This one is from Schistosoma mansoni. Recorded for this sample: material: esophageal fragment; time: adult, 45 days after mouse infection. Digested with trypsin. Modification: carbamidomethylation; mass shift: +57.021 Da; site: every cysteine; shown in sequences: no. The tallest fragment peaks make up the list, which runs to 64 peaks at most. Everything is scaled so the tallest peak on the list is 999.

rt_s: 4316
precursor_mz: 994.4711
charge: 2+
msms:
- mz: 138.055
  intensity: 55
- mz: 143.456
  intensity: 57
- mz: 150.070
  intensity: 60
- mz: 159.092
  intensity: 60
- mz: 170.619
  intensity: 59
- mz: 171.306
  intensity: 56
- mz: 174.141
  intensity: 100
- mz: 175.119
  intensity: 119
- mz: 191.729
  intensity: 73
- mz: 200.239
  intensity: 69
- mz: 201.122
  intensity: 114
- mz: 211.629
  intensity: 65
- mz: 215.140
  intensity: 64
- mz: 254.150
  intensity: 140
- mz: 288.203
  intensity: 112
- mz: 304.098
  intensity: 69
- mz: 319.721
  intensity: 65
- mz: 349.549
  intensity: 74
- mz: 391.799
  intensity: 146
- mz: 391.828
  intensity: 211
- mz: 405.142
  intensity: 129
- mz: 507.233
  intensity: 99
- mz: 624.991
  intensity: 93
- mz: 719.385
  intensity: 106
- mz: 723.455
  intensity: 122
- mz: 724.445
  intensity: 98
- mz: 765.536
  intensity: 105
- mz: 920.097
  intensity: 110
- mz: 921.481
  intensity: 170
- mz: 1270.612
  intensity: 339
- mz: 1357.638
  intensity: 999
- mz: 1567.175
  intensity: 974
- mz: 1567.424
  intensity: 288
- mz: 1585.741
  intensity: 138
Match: ITGMDISSDFTTVLACTR (confidence 90%)
Mods: only the fixed ones
Error: -5.7 ppm
Bonds covered: 8 of 17
Source protein: Autophagy-related protein 16 domain-containing protein (A0A5K4FED0)
Position in protein: 428-445
Assignments:
  175.119 y1+
  215.140 b2+
  254.150 b3-H2O+
  304.098 int(GMD)
  405.142 int(TGMD)
  507.233 y4+
  719.385 y6+
  921.481 y8+
  1270.612 y11+
  1357.638 y12+
  1585.741 y14+